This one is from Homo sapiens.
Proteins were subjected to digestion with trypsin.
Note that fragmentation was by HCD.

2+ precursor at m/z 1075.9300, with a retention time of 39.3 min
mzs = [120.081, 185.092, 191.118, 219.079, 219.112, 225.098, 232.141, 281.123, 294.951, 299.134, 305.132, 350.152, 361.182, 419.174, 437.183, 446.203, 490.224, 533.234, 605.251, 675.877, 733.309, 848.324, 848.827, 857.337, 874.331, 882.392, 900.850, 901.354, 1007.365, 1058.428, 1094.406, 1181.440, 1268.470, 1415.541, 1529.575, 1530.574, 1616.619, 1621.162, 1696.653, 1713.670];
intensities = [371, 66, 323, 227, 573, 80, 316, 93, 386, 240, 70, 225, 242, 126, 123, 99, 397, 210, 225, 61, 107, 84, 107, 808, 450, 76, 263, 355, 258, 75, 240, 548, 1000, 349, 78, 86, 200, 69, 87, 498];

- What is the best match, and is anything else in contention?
  FAMSPSNFSSSDC(+57.02)QDEEGR
How sure: strong

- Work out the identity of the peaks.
  120.081 -> F immonium | 191.118 -> a2+ | 219.112 -> b2+ | 232.141 -> y2+ | 281.123 -> internal-PSN-H2O | 299.134 -> internal-PSN | 350.152 -> b3+ | 361.182 -> y3+ | 419.174 -> b4-H2O+ | 437.183 -> b4+ | 446.203 -> internal-PSNF | 490.224 -> y4+ | 533.234 -> internal-PSNFS | 605.251 -> y5+ | 733.309 -> y6+ | 848.827 -> y15-H2O++ | 901.354 -> y16++ | 1529.575 -> b14-NH3+ | 1530.574 -> y13+ | 1696.653 -> y15-H2O+